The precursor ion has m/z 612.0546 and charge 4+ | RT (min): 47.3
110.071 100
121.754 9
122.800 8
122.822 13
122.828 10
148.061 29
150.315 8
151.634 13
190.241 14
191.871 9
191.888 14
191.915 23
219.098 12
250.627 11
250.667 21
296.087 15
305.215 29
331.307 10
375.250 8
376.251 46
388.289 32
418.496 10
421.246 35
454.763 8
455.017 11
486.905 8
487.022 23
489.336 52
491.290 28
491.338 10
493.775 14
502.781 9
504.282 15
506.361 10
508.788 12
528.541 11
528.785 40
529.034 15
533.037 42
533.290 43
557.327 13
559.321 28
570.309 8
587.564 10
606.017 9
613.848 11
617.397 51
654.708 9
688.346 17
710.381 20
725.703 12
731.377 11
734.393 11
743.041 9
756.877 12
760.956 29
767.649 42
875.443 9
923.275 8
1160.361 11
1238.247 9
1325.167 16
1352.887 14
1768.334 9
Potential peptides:
#1 [TMTpro]-ALQHSYLHK[TMTpro]EES[Phospho]DAE (prob. 0.75)
#2 [TMTpro]-ALQHSY[Phospho]LHK[TMTpro]EESDAE (prob. 0.15)
#3 [TMTpro]-ALQHS[Phospho]YLHK[TMTpro]EESDAE (prob. 0.10)
Protein match: Cyclin-dependent kinase 4 (Cdk4, P30285)
Organism: Mus musculus
Neutral mass: 2444.189 Da
Ions assigned under the best match: immonium H at 110.071 | b2 at 489.336 | b3 at 617.397 | b1 at 376.251 | b5++ at 421.246 | cleaved tag at 305.215 | y1 at 148.061 | b7++ at 559.321 | b6-H2O++ at 493.775 | y2 at 219.098 | precursor-H3PO4++++ at 587.564 | b13+++ at 743.041 | b10+++ at 606.017 | b6++ at 502.781

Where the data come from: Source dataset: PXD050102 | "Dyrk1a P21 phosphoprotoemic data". Species of origin: Mus musculus. The sample: material: whole brain; time: postnatal day 21; extract: phosphopeptide immunoaffinity enrichment. Protease for the digest: trypsin. Acquired on Orbitrap Fusion with HCD.